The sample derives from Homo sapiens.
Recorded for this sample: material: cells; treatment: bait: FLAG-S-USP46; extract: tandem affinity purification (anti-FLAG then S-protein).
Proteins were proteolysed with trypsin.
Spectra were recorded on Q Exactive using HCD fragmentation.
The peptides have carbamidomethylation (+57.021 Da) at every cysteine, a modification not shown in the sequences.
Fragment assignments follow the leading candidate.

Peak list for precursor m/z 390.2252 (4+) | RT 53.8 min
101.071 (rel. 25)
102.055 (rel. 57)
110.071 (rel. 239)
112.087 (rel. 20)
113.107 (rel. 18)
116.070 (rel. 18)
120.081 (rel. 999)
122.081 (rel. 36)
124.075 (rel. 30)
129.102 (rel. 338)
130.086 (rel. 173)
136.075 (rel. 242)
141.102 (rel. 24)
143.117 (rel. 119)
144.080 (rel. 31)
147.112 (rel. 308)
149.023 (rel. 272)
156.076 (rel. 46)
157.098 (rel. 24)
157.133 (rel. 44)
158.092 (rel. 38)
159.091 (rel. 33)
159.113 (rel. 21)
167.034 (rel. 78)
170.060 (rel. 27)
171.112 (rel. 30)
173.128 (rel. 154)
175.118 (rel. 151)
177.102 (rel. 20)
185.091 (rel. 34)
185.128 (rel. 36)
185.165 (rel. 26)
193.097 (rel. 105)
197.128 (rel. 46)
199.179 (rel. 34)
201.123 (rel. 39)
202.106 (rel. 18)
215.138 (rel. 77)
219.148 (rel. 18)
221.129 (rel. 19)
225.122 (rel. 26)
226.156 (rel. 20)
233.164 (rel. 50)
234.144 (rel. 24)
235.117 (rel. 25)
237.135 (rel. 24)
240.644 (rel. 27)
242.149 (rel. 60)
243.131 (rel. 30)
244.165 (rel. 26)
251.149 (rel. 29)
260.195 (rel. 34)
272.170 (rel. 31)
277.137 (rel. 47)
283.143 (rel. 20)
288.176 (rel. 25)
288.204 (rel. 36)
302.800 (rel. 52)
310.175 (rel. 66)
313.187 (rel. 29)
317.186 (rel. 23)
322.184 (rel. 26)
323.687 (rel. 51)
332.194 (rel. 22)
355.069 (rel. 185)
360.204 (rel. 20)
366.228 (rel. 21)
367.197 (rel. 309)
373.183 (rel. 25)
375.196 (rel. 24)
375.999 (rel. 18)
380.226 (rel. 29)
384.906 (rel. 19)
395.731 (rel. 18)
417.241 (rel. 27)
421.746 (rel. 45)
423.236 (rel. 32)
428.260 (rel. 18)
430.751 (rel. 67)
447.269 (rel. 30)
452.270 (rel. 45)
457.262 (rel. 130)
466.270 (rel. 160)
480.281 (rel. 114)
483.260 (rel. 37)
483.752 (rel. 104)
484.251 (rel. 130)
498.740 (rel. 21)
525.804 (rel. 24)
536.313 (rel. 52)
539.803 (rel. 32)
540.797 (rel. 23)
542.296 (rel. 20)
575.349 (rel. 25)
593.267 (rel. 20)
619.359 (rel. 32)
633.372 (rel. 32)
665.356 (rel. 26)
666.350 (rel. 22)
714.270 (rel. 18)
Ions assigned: 110.071 is imm. H, 120.081 is imm. F, 129.102 is y1-H2O, 130.086 is y1-NH3, 136.075 is imm. Y, 143.117 is internal-LG-CO, 147.112 is y1, 157.098 is b3(2+), 171.112 is internal-LG, 185.091 is b2, 197.128 is internal-PV, 215.138 is internal-LT, 226.156 is internal-KP, 237.135 is internal-VH, 240.644 is y4(2+), 251.149 is internal-HL, 310.175 is y2, 313.187 is b3, 323.687 is b6(2+), 332.194 is internal-AFL, 360.204 is b10(3+), 367.197 is y3, 380.226 is b7(2+), 421.746 is b8-H2O(2+), 423.236 is internal-HLTA, 430.751 is b8(2+), 447.269 is internal-PVHL, 457.262 is b9-H2O(2+), 466.270 is b9(2+), 480.281 is y4, 539.803 is b10(2+), 619.359 is internal-PVHLTA
Candidate: PSKPVHLTAFLGYK
How sure: 0.99
Other possibilities: n/a
PTMs: none; Molecular formula: C75H116N18O18; Theoretical neutral mass: 1556.8715 Da; Error: +0.1 ppm; Explained intensity: 57%; Cleavages seen: 10 of 13; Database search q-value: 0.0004; Protein: Large ribosomal subunit protein uL3 (RPL3, P39023); Neutral mass: 1556.872 Da; Residues whose order the peaks leave open: P1-S2, P4-H6